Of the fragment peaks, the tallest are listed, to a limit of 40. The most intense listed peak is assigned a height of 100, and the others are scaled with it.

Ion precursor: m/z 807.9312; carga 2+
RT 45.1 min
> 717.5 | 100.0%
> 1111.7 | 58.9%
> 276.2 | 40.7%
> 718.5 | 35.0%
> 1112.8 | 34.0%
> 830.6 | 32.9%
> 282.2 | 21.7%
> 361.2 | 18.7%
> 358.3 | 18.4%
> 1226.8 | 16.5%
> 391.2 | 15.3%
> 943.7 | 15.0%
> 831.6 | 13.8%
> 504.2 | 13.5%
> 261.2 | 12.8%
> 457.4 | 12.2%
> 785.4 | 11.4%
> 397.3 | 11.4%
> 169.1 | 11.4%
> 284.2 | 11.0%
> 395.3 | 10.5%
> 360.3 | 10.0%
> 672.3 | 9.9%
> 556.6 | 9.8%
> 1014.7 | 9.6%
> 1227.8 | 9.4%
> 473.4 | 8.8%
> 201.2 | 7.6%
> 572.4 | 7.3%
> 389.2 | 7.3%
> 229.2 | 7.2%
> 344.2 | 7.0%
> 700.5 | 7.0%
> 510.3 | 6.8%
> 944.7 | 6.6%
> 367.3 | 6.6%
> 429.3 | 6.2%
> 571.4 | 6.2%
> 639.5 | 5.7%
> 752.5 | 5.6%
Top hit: CGDIDPAIIPFLVNK
Confidence: very high, 99%
PTMs: none
Precursor mass error: -0.5 ppm
Intensity explained: 73%
Cleavages seen: 10 of 14
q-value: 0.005
Marked peaks: y(2) (261.2); b(3) (276.2); y(3) (360.3); a(4) (361.2); b(4) (389.2); y(4) (473.4); b(5) (504.2); y(10)^2+ (556.6); b(7) (672.3); y(6)-NH3 (700.5); y(6) (717.5); y(6) M+1 (718.5); b(8) (785.4); y(7) (830.6); y(7) M+1 (831.6); y(8) (943.7); y(8) M+1 (944.7); y(9) (1014.7); y(10) (1111.7); y(10) M+1 (1112.8); y(11) (1226.8); y(11) M+1 (1227.8)

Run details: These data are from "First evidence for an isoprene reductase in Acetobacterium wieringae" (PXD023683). Recorded for this sample: organism: enrichment culture (Acetobacterium wieringae and Comamonas sp.); material: cells; medium: H2/bicarbonate minimal medium; treatment: isoprene; time: 10 days. Protease for the digest: trypsin. MS2 spectra: HCD, acquired on Orbitrap Fusion Lumos. Fragment m/z values are accurate only to about 0.5.